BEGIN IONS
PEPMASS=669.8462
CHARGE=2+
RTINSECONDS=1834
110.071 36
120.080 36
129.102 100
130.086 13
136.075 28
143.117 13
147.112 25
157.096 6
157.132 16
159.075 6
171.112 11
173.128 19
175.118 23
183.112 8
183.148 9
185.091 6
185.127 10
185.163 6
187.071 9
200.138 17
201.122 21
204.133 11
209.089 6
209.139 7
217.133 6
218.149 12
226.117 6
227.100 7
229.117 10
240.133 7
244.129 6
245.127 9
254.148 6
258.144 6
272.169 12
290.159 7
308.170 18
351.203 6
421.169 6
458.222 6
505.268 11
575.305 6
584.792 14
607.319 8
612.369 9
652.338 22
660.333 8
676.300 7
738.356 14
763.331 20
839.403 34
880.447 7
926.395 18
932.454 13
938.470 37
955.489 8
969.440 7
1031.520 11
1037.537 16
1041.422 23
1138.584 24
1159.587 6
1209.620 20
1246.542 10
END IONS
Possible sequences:
* GIHVDELVEEAK (99%)
Mods: none
Monoisotopic mass: 1337.6827 Da
Error: -3.6 ppm
Share of listed intensity explained: 35%
Cleavages seen: 6 of 11
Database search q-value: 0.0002
Measured neutral mass: 1337.678 Da
Fragment annotation: 110.07 (imm(H)), 129.10 (y1-18), 130.09 (y1-17), 143.12 (a2), 147.11 (y1), 171.11 (b2), 200.14 (y2-18), 201.12 (y2-17), 218.15 (y2), 290.16 (b3-18), 308.17 (b3), 458.22 (y4-18), 575.31 (y5), 584.79 (y10(2+)), 932.45 (y8), 1031.52 (y9)

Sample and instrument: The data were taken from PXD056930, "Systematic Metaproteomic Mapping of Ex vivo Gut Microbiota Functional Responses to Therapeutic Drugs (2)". The sample: organism: human gut metagenome; material: feces (ex vivo cultured gut microbiota). The digest was prepared with trypsin. Instrument = Orbitrap Exploris 480; fragmentation = HCD.